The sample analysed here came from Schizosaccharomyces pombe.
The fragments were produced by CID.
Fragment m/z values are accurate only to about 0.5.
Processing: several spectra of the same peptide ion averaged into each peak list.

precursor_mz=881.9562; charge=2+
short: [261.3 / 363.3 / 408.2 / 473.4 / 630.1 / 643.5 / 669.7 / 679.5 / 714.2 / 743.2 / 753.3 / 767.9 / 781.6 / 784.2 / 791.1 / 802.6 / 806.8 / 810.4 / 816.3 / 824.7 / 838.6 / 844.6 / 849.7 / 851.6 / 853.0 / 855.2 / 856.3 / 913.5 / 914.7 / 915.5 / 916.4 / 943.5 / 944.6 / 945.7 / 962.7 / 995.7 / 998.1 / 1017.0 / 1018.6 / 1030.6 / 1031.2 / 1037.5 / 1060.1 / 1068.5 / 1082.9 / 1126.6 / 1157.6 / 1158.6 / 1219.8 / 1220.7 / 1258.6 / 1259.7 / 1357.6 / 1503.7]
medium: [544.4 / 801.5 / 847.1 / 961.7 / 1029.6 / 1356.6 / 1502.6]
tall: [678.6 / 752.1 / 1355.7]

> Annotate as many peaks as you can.
473.4	y3 +YYK
544.4	y4 +A
643.5	y5 +V
801.5	y7 +SA
914.7	y8 +I
1029.6	y9 +D
1157.6	y10 +Q
1258.6	y11 +T
630.1	y11^2+
1355.7	y12 +P
678.6	y12^2+
1502.6	y13 +F
752.1	y13^2+
261.3	b2 +FI
408.2	b3 +F
849.7	b7
1219.8	b11
945.7	b8-17
802.6	y7 M+1
1030.6	y9 M+1
1220.7	b11 M+1
1259.7	y11 M+1
1356.6	y12 M+1
1503.7	y13 M+1

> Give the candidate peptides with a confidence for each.
FIFPTQDISAVAYYK
Posterior probability: 99%